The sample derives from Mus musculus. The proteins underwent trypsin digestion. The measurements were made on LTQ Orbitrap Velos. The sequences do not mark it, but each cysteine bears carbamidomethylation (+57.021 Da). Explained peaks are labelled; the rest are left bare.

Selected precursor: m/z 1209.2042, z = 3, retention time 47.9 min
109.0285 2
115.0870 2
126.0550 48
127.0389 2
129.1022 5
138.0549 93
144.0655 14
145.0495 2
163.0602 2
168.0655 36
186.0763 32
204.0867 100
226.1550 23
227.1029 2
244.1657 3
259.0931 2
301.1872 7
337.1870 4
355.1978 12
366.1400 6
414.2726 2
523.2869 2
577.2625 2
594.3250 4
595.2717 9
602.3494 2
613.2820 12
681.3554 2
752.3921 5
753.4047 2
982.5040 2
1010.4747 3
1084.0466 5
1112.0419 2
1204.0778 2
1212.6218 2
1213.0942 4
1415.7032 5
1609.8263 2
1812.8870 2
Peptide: unknown